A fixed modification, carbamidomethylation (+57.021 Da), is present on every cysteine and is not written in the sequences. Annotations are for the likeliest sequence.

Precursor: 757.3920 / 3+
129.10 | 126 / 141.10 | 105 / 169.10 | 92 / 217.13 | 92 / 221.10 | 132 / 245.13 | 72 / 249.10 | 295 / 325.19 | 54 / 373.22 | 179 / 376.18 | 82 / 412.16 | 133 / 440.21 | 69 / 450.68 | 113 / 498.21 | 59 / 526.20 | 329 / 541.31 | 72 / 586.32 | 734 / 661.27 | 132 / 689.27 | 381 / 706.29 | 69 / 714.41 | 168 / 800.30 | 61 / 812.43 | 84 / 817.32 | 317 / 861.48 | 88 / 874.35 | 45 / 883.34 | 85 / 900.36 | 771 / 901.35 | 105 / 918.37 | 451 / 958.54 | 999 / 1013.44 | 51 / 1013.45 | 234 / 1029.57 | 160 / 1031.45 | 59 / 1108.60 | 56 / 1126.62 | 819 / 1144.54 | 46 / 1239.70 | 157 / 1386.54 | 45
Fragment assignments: 376.18 = y3 +NDK | 586.32 = y5 +PL | 714.41 = y6 +K | 861.48 = y7 +F | 958.54 = y8 +P | 1029.57 = y9 +A | 1126.62 = y10 +P | 1239.70 = y11 +L | 249.10 = b2 +[Gln->pyro-Glu]-QH | 412.16 = b3 +Y | 526.20 = b4 +N | 689.27 = b5 +Y | 817.32 = b6 +Q | 918.37 = b7 +T | 1031.45 = b8 +I | 1144.54 = b9 +L | 129.10 = y1-H2O | 800.30 = b6-NH3 | 900.36 = b7-H2O | 901.35 = b7-NH3 | 450.68 = b7-H2O(2+) | 1013.45 = b8-H2O | 221.10 = a2 | 498.21 = a4 | 661.27 = a5 | 141.10 = internal PA-CO | 169.10 = internal PA | 217.13 = internal PF-CO | 245.13 = internal PF | 325.19 = internal PLN | 373.22 = internal PFK | 440.21 = internal PLND | 541.31 = internal PAPFK
Peptide: [Gln->pyro-Glu]-QHYNYQTILPAPFKPLNDK, probability 0.99
Modified residues: cyclisation to pyroglutamate on the N-terminus | Bonds covered: 14 of 18 | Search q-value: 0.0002 | Precursor neutral mass: 2269.154 Da

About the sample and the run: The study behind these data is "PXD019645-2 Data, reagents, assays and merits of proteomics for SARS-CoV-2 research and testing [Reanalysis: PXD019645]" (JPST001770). The digest was prepared with trypsin. Spectra were acquired on Orbitrap Fusion Lumos.